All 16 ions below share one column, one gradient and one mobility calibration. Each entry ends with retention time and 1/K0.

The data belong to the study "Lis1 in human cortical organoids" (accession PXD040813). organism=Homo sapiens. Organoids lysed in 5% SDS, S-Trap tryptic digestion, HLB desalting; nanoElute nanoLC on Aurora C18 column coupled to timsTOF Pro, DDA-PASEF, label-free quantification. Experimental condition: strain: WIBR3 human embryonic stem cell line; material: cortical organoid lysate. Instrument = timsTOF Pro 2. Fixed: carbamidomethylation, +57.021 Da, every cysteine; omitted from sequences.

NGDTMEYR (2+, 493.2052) RT 9.5 min; 1/K0 = 0.813
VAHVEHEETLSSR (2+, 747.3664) RT 9.3 min; 1/K0 = 0.966
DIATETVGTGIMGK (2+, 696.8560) RT 49.5 min; 1/K0 = 0.939
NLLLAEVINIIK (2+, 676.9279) RT 98.9 min; 1/K0 = 0.967
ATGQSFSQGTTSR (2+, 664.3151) RT 9.2 min; 1/K0 = 0.920
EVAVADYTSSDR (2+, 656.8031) RT 25.6 min; 1/K0 = 0.905
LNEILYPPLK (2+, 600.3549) RT 54.2 min; 1/K0 = 0.882
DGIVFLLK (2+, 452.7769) RT 65.7 min; 1/K0 = 0.764
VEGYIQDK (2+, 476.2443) RT 12.9 min; 1/K0 = 0.778
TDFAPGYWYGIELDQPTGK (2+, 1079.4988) RT 72.2 min; 1/K0 = 1.153
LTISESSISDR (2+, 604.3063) RT 34.1 min; 1/K0 = 0.878
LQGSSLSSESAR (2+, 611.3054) RT 12.7 min; 1/K0 = 0.875
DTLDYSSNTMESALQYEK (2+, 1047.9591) RT 57.1 min; 1/K0 = 1.135
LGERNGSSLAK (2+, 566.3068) RT 6.4 min; 1/K0 = 0.887
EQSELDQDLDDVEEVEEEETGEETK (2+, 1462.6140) RT 69.1 min; 1/K0 = 1.268
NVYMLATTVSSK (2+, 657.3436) RT 43.4 min; 1/K0 = 0.924